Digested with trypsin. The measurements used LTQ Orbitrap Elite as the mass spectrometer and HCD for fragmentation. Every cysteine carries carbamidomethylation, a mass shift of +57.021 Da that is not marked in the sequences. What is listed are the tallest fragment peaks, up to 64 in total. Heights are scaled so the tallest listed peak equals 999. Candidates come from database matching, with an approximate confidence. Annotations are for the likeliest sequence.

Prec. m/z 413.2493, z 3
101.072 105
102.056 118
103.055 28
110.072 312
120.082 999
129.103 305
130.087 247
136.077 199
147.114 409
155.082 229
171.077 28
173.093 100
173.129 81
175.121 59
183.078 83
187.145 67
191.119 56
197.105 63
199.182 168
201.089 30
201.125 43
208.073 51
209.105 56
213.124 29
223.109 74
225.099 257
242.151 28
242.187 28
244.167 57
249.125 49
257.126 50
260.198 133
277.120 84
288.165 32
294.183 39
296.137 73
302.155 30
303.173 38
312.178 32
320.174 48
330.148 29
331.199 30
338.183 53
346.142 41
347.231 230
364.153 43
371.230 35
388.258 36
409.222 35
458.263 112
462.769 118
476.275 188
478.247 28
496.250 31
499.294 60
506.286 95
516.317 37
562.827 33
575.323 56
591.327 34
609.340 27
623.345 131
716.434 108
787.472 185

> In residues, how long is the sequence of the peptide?
11 amino acid residues.

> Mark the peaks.
y1 (147.114), y2 (260.198), y3 (388.258), y4 (516.317), y6 (716.434), y7 (787.472), y8^2 (462.769), y9^2 (506.286), y10^2 (562.827), b6 (609.340), y1-H2O (129.103), y1-NH3 (130.087), y2-H2O (242.187), y3-NH3 (371.230), y4-NH3 (499.294), b6-H2O (591.327), a2 (199.182), internal SHA (296.137), internal ISH-H2O (320.174), internal ISH (338.183), internal ISHA (409.222), Imm-Q (101.072), Imm-H (110.072)

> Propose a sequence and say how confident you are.
IISHASIQQLK 0.99

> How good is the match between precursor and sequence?
By calculation the m/z is 413.2470, which means an error of +5.7 ppm.